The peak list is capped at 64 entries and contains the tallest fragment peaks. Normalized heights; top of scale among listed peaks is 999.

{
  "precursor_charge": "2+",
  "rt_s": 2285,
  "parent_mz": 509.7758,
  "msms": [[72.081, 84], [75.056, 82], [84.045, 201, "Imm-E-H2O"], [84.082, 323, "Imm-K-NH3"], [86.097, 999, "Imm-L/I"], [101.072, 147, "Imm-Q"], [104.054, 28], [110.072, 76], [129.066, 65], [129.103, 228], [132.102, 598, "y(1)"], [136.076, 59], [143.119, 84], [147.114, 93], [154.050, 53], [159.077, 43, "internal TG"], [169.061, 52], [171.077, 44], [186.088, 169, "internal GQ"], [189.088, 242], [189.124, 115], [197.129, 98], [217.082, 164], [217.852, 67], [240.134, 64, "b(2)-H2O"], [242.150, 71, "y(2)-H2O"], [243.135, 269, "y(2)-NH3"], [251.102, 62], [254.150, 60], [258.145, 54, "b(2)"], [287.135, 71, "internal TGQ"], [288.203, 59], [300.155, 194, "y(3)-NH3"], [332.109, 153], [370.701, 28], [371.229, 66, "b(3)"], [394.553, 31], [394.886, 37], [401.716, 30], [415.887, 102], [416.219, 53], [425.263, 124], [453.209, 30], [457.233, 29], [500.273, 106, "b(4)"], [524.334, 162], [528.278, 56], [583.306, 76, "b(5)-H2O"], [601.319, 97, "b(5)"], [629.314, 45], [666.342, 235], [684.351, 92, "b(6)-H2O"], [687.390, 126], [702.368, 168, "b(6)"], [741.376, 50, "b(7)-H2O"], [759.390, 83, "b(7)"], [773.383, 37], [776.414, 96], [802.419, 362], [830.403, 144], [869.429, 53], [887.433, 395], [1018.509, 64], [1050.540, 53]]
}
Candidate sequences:
- KEIETTGQI | 0.99
PTMs: none | Precursor error: +2.8 ppm | Share of listed intensity explained: 48% | Backbone bonds with an ion: 7 of 8 | Protein's organism: Homo sapiens

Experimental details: Taxon: Homo sapiens. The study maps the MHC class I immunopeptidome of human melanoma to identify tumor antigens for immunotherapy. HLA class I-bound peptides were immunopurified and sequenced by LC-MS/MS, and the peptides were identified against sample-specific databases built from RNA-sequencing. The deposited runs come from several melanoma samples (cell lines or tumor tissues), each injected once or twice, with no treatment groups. Experimental condition: extract: MHC class I immunoprecipitated peptides. No protease was added before measurement. The spectra were recorded on orbitrap.